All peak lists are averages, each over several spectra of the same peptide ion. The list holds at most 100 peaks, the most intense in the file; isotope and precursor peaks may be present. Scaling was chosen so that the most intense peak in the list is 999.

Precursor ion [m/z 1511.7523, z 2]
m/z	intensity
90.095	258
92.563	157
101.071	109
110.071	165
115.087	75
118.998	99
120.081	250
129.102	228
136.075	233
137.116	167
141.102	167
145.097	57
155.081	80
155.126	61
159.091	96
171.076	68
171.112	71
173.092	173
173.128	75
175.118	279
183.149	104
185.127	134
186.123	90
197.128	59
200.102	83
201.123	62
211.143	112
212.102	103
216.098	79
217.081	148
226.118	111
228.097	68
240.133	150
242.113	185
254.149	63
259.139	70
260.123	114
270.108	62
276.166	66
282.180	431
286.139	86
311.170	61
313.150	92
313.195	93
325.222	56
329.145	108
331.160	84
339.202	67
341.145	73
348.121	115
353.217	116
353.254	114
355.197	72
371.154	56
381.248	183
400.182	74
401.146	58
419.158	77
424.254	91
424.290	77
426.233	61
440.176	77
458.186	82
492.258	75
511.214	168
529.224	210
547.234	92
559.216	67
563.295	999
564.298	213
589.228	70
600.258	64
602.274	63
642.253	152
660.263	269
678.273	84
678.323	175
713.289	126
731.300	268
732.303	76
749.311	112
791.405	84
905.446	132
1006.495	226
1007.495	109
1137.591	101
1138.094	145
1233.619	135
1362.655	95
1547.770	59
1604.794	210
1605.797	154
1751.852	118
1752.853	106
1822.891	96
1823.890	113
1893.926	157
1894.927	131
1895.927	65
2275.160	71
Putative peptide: ATGTSEMAPALVAAFGGKENITNLDACITR
How sure: near certain
Not ruled out: none
Mods: none
Calculated monoisotopic mass: 3021.4900 Da
Bond coverage: 20 of 29
Source protein: PTS system glucose-specific EIICB component (ptsG, P69786)
Residues: 395-424
Protein's organism: Escherichia coli
Peaks accounted for: [(120.081, "imm F"), (145.097, "a2"), (155.081, "b2-H2O"), (171.112, "int VA"), (173.092, "b2"), (175.118, "y1"), (185.127, "int AL"), (186.123, "int GK"), (212.102, "b3-H2O"), (216.098, "int TN"), (217.081, "int SE"), (240.133, "int APA"), (242.113, "int TGT-H2O"), (259.139, "y2-NH3"), (260.123, "int TGT"), (276.166, "y2"), (282.180, "int PAL"), (313.150, "b4-H2O"), (331.160, "b4"), (348.121, "int SEM"), (353.217, "int APAL"), (381.248, "int PALV"), (400.182, "b5-H2O"), (419.158, "int SEMA"), (492.258, "y4"), (529.224, "b6-H2O"), (547.234, "b6"), (563.295, "y5"), (564.298, "y5 isotope"), (660.263, "b7-H2O"), (678.273, "b7"), (678.323, "y6"), (731.300, "b8-H2O"), (732.303, "b8-H2O isotope"), (749.311, "b8"), (791.405, "y7"), (905.446, "y8"), (1006.495, "y9"), (1007.495, "y9 isotope"), (1137.591, "y22^2"), (1138.094, "y22^2 isotope"), (1233.619, "y11"), (1362.655, "y12"), (1547.770, "y14"), (1604.794, "y15"), (1605.797, "y15 isotope"), (1751.852, "y16"), (1752.853, "y16 isotope"), (1822.891, "y17"), (1823.890, "y17 isotope"), (1893.926, "y18"), (1894.927, "y18 isotope"), (1895.927, "y18 2nd isotope")]

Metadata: Sample origin: Escherichia coli. The data were collected using HCD fragmentation.